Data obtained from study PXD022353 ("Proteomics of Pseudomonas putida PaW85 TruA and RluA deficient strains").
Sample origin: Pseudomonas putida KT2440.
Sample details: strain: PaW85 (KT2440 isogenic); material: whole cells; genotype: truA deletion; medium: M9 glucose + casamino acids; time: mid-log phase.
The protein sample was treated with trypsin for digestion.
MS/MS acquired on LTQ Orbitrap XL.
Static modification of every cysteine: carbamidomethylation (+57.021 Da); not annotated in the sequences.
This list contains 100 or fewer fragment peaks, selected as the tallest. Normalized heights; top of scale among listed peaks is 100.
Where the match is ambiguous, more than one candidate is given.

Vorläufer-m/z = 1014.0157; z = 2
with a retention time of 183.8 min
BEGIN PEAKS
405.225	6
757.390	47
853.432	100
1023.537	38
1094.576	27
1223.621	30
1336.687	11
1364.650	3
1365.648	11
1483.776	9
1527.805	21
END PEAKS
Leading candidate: IVSDEFLEAGIPHVDMVR, high
Modified residues: none | Elemental formula: C90H143N23O28S | Calculated monoisotopic mass: 2026.0194 Da | Error: -1.2 ppm | Matched intensity: 73% | Cleavages seen: 7 of 17 | Precursor neutral mass: 2026.017 Da | Order not shown by the fragments: I1-E5, G10-I11, P12-D15, M16-R18
Explained peaks:
mz,ion
853.432,y7
1023.537,y9
1223.621,y11
1094.576,y10
1336.687,y12
1483.776,y13
405.225,y3